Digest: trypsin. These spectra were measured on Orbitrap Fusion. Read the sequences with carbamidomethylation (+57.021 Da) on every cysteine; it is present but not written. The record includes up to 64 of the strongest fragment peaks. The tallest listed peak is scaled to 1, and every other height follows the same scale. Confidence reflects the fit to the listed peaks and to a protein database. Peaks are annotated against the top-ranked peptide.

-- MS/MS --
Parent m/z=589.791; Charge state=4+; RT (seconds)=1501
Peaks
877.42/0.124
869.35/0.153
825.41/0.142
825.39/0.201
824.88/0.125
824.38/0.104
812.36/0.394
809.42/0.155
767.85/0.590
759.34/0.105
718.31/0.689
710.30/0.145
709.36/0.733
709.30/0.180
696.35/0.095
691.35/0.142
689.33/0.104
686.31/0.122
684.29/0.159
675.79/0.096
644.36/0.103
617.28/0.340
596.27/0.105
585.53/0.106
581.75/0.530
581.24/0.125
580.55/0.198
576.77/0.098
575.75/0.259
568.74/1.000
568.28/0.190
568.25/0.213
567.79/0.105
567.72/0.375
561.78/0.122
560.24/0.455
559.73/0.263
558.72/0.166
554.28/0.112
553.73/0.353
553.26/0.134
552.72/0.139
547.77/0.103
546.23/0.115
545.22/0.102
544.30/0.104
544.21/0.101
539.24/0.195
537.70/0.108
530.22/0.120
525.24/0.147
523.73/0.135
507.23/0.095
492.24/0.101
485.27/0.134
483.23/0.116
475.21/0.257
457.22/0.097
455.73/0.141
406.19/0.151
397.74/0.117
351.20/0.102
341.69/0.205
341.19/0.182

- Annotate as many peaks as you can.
  406.19 → y3 +ACR
553.26 → y4 +F
684.29 → y5 +M
812.36 → y6 +Q
475.21 → y7^2+ +H
539.24 → y8^2+ +Q
617.28 → y10^2+ +VG
718.31 → y12^2+ +SD
767.85 → y13^2+ +V
824.38 → y14^2+ +I
525.24 → b5
596.27 → b6 +A
709.36 → b7 +I
709.30 → y12-H2O^2+
759.34 → y13-NH3^2+
507.23 → b5-H2O
691.35 → b7-H2O
568.28 → a6
585.53 → prec-NH3^4+
824.88 → y14^2+ isotope

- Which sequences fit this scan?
  HSKGDAIIVSDVGQHQMFACR (good)

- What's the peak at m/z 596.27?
  m/z 596.27 = b6; the first 6 residues (HSKGDA), charge 1+.

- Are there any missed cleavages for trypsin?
  Total missed: 1 (after K3).

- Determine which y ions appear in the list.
  y3, y4, y5, y6, y7, y8, y10, y12, y13 and y14.

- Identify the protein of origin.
  Acetolactate synthase (NU08_2231, A0A444VYF4, Flavobacterium anhuiense), residues 381 to 401; it is shared, with other genes numbering 2.